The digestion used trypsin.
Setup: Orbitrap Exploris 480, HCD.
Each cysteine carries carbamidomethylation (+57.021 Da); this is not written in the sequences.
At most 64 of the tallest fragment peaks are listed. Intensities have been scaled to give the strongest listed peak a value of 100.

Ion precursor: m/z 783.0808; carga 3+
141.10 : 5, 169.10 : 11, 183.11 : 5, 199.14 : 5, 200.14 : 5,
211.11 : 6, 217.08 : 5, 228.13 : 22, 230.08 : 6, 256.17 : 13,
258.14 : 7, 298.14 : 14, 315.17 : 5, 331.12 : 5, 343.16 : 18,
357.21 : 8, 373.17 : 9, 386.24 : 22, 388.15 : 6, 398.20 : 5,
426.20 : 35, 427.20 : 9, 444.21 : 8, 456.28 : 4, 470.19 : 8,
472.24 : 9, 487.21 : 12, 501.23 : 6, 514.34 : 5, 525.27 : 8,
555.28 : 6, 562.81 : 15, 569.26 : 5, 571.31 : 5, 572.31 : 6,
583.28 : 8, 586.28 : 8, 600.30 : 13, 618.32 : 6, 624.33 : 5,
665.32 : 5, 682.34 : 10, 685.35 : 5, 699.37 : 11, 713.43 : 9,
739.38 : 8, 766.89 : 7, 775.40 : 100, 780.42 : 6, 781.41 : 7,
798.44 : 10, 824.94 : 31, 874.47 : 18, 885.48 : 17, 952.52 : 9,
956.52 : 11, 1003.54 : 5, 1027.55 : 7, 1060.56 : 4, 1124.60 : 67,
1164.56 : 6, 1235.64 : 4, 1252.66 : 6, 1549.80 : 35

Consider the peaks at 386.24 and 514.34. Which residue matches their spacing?
The step is 128.10; lysine (K) has residue mass 128.09 and matches it.

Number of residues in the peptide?
A total of 24 residues.

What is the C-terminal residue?
The residue is lysine (K).

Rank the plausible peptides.
INDTGVVVPAEQPAAGDAQKPAAK
Confidence: 0.99

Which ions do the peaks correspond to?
[(775.40, "y16^2"), (1124.60, "y12"), (1549.80, "y16"), (426.20, "b4-H2O"), (824.94, "y17^2"), (386.24, "y4"), (228.13, "b2"), (343.16, "b3"), (874.47, "y18^2"), (885.48, "y9"), (562.81, "y12^2"), (298.14, "internal-PAE"), (256.17, "internal-GVV"), (600.30, "b6"), (699.37, "b7"), (956.52, "y10"), (169.10, "internal-PA"), (798.44, "b8"), (682.34, "b7-NH3"), (952.52, "y20^2"), (373.17, "internal-DTGV"), (713.43, "y7"), (583.28, "b6-NH3"), (444.21, "b4"), (357.21, "internal-TGVV"), (766.89, "y16-NH3^2"), (258.14, "internal-TGV"), (1027.55, "y11"), (781.41, "b8-NH3"), (230.08, "internal-ND"), (572.31, "a6"), (780.42, "b8-H2O"), (501.23, "b5"), (211.11, "b2-NH3"), (618.32, "y13-NH3^2"), (388.15, "internal-NDTG"), (1252.66, "y13"), (315.17, "a3"), (199.14, "internal-VV"), (141.10, "internal-PA-CO"), (331.12, "internal-NDT"), (200.14, "a2"), (514.34, "y5"), (217.08, "internal-DT"), (1235.64, "y13-NH3"), (1060.56, "y22^2")]

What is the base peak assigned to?
The peak at m/z 775.40 is the ion y16^2, which here means the last 16 residues (PAEQPAAGDAQKPAAK), charge 2+.

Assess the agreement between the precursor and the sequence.
Calculated m/z 783.0799 implies an error of +1.1 ppm.